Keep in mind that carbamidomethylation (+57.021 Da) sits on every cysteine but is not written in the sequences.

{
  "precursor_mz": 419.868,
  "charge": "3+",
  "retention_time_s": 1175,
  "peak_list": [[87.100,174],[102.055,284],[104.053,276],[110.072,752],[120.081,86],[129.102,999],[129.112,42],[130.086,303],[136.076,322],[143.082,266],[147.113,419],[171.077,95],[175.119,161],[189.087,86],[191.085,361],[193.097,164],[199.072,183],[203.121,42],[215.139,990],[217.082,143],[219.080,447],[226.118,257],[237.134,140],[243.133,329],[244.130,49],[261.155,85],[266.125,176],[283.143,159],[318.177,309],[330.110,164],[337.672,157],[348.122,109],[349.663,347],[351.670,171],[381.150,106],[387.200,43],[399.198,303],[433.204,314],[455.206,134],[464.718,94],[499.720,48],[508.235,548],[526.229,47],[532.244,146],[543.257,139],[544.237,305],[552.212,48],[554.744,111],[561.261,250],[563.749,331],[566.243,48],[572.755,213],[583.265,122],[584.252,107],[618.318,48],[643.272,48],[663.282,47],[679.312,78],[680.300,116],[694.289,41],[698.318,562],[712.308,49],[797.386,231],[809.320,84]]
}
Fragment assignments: E immonium (102.055); M immonium (104.053); H immonium (110.072); y1-H2O (129.102); y1-NH3 (130.086); y1 (147.113); internal ES-CO (189.087); internal SM-CO (191.085); internal ES-H2O (199.072); a2 (215.139); internal ES (217.082); internal SM (219.080); internal VH (237.134); b2 (243.133); y2-NH3 (244.130); y2 (261.155); internal HQ (266.125); y3 (318.177); internal ESM-H2O (330.110); internal ESM (348.122); y6^2+ (349.663); internal HQN[Deamidated] (381.150); y7^2+ (399.198); y4 (433.204); internal SMVH (455.206); y8^2+ (464.718); y9-NH3^2+ (499.720); y9^2+ (508.235); y5-NH3 (544.237); y5 (561.261); y10-H2O^2+ (563.749); y10^2+ (572.755); y6 (698.318); y7 (797.386)
Putative peptide: IESMVHQN[Deamidated]GNK [very strong, 99%]
PTMs: deamidation on N8; Theoretical neutral mass: 1256.5819 Da; Bond coverage: 10 of 10; Protein: GTPase IMAP family member 8 (GIMAP8, Q8ND71); Position in protein: 419-429; Observed mass: 1256.582 Da; Residues the ladder does not order: none

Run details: The specimen is from Homo sapiens. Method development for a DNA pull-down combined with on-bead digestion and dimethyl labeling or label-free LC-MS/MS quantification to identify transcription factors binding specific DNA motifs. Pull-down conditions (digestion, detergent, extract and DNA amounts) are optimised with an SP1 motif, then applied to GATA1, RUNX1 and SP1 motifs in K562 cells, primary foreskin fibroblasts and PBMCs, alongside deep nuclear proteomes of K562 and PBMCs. Sample details: material: peripheral blood mononuclear cell nuclear extract; treatment: none (nuclear proteome); extract: nuclear extract, FASP digest; method: label-free, SAX fractionation; fraction: SAX pH 8. Digestion was done with trypsin. Ions fragmented via HCD.